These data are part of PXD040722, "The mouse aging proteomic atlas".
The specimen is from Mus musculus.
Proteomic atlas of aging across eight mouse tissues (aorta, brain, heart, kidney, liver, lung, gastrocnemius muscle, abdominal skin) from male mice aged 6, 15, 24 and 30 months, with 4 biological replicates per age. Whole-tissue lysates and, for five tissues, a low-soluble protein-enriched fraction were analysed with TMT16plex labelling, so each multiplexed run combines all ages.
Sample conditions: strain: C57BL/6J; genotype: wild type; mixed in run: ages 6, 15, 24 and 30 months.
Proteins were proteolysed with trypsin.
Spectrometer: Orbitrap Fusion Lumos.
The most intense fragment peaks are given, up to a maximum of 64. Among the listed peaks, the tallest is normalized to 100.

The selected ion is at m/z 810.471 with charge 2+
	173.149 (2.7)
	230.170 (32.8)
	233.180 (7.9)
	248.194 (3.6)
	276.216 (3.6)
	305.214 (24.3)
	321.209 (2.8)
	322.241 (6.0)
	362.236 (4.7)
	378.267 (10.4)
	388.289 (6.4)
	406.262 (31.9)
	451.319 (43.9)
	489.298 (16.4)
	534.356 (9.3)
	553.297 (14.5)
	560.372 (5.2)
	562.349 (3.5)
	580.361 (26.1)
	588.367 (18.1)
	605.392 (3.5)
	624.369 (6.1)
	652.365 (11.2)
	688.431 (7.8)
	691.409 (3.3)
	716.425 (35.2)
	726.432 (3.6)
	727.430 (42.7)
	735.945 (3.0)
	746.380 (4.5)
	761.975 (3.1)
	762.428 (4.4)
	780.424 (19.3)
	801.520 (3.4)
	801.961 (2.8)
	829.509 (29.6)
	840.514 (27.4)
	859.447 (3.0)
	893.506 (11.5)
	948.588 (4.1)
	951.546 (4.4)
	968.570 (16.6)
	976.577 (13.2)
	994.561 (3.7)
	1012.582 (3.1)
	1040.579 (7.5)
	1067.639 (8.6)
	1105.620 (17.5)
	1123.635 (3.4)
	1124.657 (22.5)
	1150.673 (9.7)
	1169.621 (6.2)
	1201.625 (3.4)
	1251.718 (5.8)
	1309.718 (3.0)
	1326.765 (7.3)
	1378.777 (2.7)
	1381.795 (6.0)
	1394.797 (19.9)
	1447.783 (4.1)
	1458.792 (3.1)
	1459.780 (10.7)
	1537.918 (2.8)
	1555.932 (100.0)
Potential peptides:
1. [+304.2071]-TM[+15.9949]VQLFEK[+304.2071]	0.99
PTMs: a TMTpro tag on the N-terminus, oxidation on M2 and a TMTpro tag on K8
Molecular formula: C61[13C]14H124N12[15N]4O20S
Calculated monoisotopic mass: 1618.9250 Da
Matched intensity: 59%
Protein match: Signal recognition particle receptor subunit alpha (Srpra, Q9DBG7)
Stretches of unproven order: none
Fragment assignments: whole tag 305.214, a1+ 378.267, b1+ 406.262, y1+ 451.319, b2-CH4SO+ 489.298, b2+ 553.297, y2-H2O+ 562.349, y2+ 580.361, b3-CH4SO+ 588.367, a3+ 624.369, b3+ 652.365, b4-CH4SO+ 716.425, y3+ 727.430, b4+ 780.424, prec-NH3++ 801.961, b5-CH4SO+ 829.509, y4+ 840.514, b5+ 893.506, y5-NH3+ 951.546, y5+ 968.570, b6-CH4SO+ 976.577, a6+ 1012.582, b6+ 1040.579, y6+ 1067.639, b7-CH4SO+ 1105.620, y7-CH4SO+ 1150.673, b7+ 1169.621